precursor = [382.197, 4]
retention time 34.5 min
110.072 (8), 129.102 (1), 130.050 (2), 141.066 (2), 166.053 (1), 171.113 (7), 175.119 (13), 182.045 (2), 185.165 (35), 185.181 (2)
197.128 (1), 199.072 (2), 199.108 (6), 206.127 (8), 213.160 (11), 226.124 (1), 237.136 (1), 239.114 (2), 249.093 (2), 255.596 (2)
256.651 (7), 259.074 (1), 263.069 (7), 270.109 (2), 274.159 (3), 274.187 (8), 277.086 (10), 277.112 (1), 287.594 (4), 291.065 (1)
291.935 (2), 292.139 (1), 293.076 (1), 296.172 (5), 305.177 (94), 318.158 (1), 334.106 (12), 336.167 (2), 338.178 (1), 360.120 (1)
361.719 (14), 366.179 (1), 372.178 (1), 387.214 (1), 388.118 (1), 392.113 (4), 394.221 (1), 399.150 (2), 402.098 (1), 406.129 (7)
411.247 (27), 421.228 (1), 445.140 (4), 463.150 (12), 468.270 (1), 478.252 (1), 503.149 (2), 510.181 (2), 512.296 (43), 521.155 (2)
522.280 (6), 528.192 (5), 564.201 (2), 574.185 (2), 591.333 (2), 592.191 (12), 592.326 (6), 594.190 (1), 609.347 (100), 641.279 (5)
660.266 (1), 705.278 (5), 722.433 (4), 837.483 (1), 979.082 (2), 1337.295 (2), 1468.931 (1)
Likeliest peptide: ADM[Oxidation]EELVIPTHVR
Probability: 99%
Modified residues: oxidation on M3; Molecular formula: C65H108N18O22S; Calculated mass: 1524.7606 Da; Backbone bonds with an ion: 10 of 12; Taxon: Homo sapiens; Measured neutral mass: 1524.759 Da; Order not shown by the fragments: A1-M3
Fragment matches: 175.12 y1+, 274.19 y2+, 411.25 y3+, 206.13 y3++, 512.30 y4+, 256.65 y4++, 609.35 y5+, 305.18 y5++, 722.43 y6+, 361.72 y6++, 334.11 b3+, 463.15 b4+, 592.19 b5+, 705.28 b6+, 394.22 y3-NH3+, 591.33 y5-H2O+, 592.33 y5-NH3+, 296.17 y5-H2O++, 270.11 b3-CH4SO+, 399.15 b4-CH4SO+, 445.14 b4-H2O+, 528.19 b5-CH4SO+, 574.19 b5-H2O+, 641.28 b6-CH4SO+, 564.20 a5+, 171.11 int. PT-CO, 185.17 int. LV-CO, 199.11 int. PT, 213.16 int. LV, 237.14 int. HV, 239.11 int. TH, 249.09 int. M[Oxidation]E-CO, 259.07 int. M[Oxidation]E-H2O, 263.07 int. DM[Oxidation], 277.09 int. M[Oxidation]E, 318.16 int. PTH-H2O, 336.17 int. PTH, 372.18 int. EEL, 388.12 int. M[Oxidation]EE-H2O, 392.11 int. DM[Oxidation]E, 406.13 int. M[Oxidation]EE, 521.16 int. DM[Oxidation]EE, 110.07 H immonium

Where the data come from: organism=Homo sapiens. The protein sample was treated with trypsin for digestion. Fragmentation was done with HCD.